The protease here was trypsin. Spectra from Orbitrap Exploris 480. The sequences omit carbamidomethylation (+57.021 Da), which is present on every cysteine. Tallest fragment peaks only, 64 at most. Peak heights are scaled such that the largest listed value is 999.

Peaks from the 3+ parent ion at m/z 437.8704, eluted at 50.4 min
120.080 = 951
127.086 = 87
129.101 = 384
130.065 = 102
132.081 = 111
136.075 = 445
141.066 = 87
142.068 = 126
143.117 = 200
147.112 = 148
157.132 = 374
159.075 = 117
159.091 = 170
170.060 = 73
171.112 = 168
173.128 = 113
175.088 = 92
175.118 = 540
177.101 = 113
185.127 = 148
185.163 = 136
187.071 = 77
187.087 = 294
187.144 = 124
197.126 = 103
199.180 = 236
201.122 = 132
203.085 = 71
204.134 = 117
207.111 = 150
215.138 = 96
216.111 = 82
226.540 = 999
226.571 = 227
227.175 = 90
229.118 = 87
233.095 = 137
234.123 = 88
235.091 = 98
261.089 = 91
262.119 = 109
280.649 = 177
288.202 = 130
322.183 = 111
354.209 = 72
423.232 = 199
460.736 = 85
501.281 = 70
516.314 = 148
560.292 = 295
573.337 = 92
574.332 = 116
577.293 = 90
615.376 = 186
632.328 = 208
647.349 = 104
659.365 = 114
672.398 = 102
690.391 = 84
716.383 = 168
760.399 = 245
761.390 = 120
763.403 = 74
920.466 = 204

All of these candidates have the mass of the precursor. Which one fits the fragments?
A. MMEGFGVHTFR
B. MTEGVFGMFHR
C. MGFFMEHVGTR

MMEGFGVHTFR, candidate A.

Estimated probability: 0.99
Fragment ions: 120.080 -> Imm-F | 175.118 -> y_1 | 560.292 -> y_4 | 920.466 -> y_8 | 423.232 -> y_3 | 280.649 -> y_4++ | 716.383 -> y_6 | 659.365 -> y_5 | 322.183 -> y_2 | 262.119 -> int. GFG | 235.091 -> a_2 | 460.736 -> y_8++